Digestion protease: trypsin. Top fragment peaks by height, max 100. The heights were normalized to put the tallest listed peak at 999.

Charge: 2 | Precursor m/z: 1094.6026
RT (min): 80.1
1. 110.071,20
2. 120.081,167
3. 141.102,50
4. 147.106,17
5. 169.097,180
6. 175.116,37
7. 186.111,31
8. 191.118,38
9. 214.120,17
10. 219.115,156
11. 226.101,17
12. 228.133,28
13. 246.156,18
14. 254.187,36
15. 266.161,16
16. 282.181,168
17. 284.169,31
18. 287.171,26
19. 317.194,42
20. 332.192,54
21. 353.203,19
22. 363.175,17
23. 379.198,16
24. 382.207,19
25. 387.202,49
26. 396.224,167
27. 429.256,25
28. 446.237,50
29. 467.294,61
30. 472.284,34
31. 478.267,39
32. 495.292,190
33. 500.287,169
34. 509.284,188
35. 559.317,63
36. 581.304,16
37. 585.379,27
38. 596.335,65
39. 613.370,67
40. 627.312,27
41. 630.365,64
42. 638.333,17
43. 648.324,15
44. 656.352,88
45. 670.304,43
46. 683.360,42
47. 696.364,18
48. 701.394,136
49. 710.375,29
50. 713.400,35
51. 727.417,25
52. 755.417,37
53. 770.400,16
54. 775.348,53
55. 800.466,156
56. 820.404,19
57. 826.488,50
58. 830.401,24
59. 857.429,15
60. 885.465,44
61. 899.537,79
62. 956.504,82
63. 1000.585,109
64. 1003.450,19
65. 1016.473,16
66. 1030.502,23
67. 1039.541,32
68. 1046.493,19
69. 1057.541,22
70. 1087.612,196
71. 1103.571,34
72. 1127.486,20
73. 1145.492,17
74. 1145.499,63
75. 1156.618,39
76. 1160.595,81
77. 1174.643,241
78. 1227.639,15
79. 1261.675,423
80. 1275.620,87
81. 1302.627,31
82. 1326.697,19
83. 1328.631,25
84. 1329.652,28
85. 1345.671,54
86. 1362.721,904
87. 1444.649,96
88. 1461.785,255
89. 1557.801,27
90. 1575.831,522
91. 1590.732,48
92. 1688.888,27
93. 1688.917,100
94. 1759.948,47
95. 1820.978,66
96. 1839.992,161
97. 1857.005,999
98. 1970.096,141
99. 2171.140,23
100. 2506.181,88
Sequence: FAIPAINVTSSSTVVAALEAAR (almost certain)
Monoisotopic mass: 2187.1899 Da; Mass error: +0.3 ppm; Intensity explained: 74%; Cleavages seen: 20 of 21; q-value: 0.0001; Measured neutral mass: 2187.191 Da; Order taken from the database: F1-A2
Assigned peaks: 175.12 is y1 | 246.16 is y2 | 317.19 is y3 | 446.24 is y4 | 559.32 is y5 | 630.37 is y6 | 701.39 is y7 | 800.47 is y8 | 899.54 is y9 | 1000.59 is y10 | 1087.61 is y11 | 1174.64 is y12 | 1261.68 is y13 | 1362.72 is y14 | 1461.79 is y15 | 1575.83 is y16 | 1688.92 is y17 | 1759.95 is y18 | 1857.01 is y19 | 1970.10 is y20 | 219.12 is b2 | 332.19 is b3 | 429.26 is b4 | 500.29 is b5 | 613.37 is b6 | 727.42 is b7 | 826.49 is b8 | 1156.62 is y12-H2O | 1557.80 is y16-H2O | 1839.99 is y19-NH3 | 710.38 is b7-NH3 | 191.12 is a2 | 585.38 is a6 | 141.10 is int. PA-CO | 169.10 is int. PA | 214.12 is int. NV | 228.13 is int. IN | 282.18 is int. AIP | 396.22 is int. PAIN | 495.29 is int. PAINV | 120.08 is Imm-F